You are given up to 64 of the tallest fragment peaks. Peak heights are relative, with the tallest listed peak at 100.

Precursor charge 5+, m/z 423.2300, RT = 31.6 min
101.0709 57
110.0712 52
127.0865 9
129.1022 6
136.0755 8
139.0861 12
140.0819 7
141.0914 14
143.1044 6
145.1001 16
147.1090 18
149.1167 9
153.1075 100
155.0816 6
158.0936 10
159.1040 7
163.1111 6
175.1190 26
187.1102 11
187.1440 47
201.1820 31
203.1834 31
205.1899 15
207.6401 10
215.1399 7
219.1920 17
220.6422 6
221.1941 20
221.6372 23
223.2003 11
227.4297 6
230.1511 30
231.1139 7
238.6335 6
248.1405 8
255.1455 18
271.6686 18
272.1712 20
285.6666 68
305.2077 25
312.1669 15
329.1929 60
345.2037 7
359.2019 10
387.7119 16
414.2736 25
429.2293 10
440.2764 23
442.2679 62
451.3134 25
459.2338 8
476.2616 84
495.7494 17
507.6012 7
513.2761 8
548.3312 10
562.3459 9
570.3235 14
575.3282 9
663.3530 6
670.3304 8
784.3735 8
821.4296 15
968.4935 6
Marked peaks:
* 476.2616 = y4
* 285.6666 = b2^2
* 442.2679 = b1
* 329.1929 = y3
* 101.0709 = immonium Q
* 110.0712 = immonium H
* 175.1190 = y1
* 414.2736 = a1
* 221.6372 = b1^2
* 272.1712 = y2
* 255.1455 = y2-17
* 495.7494 = b6^2
* 387.7119 = b4^2
* 312.1669 = y3-17
* 570.3235 = b2
* 359.2019 = b3^2
* 158.0936 = y1-17
* 548.3312 = int(DK[iTRAQ8plex])
* 429.2293 = b5-18^2
* 127.0865 = int(GP-28)
* 575.3282 = y5
* 513.2761 = b8^3
* 459.2338 = y4-17
* 155.0816 = int(GP)
* 238.6335 = y4^2
Call: [iTRAQ8plex]-HQFGTDK[iTRAQ8plex]DVFGPR (prob. 90%)
Modifications: an iTRAQ 8-plex tag on the N-terminus and an iTRAQ 8-plex tag on K7
Formula: C81[13C]14H146N26[15N]2O26
Explained intensity: 51%
Backbone bonds with an ion: 10 of 12
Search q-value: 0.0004
Order not shown by the fragments: T5-D6, K7-D8

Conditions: The sample derives from Capra hircus. Recorded for this sample: strain: Anhui white goat; material: ovary; itraq mix: prepubertal and pubertal ovaries. Enzymatic digestion was performed using trypsin. The instrument used was Q Exactive HF.